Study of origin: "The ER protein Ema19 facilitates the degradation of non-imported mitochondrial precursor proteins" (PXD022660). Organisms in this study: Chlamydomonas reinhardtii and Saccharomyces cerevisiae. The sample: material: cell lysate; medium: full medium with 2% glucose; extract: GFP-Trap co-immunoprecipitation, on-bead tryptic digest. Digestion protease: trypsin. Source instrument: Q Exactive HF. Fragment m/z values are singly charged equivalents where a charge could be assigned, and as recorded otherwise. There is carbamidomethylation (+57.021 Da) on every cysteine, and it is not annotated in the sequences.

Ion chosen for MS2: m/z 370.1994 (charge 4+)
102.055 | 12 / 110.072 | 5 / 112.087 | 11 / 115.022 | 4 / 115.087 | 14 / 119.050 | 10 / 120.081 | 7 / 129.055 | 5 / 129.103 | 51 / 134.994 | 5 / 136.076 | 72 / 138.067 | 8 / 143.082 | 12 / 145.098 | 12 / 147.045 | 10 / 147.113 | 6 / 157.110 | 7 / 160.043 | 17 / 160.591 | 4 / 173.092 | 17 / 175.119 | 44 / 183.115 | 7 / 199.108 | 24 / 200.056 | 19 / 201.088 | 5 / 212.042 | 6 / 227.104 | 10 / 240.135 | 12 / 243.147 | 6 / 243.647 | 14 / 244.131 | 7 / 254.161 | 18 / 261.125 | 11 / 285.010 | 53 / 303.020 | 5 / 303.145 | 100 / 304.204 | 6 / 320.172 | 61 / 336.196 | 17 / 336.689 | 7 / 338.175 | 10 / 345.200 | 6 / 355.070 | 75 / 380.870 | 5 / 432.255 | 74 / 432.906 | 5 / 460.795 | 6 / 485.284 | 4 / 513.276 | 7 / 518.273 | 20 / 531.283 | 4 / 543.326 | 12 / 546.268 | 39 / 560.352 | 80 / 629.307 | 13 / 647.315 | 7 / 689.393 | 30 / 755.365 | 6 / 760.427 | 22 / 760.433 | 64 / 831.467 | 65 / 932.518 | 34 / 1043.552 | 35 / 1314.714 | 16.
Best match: YRPETAAEKKER (99%)
Formula: C63H104N20O21 | Calculated mass: 1476.7685 Da | Mass error: +0.0 ppm | Cleavages seen: 10 of 11 | Measured neutral mass: 1476.768 Da | Order not fixed by the main ion series: K10-E11
Marked peaks: 303.145 [b2-NH3]; 560.352 [y4]; 432.255 [y3]; 136.076 [immonium Y]; 831.467 [y7]; 760.433 [y6]; 320.172 [b2]; 175.119 [y1]; 546.268 [b4]; 1043.552 [y9-H2O]; 932.518 [y8]; 689.393 [y5]; 199.108 [internal PE-CO]; 518.273 [a4]; 254.161 [internal RP]; 173.092 [internal TA]; 336.196 [y5-H2O++]; 1314.714 [y11]; 115.087 [internal AA-CO]; 629.307 [b5-H2O]; 543.326 [y4-NH3]; 143.082 [internal AA]; 102.055 [immonium E]; 145.098 [internal TA-CO]; 112.087 [immonium R-NH3]; 227.104 [internal PE]; 157.110 [y1-H2O]; 336.689 [y5-NH3++]; 647.315 [b5]; 244.131 [internal TAA]; 345.200 [y5++]; 201.088 [internal AE]; 160.591 [b2++]; 531.283 [y9++]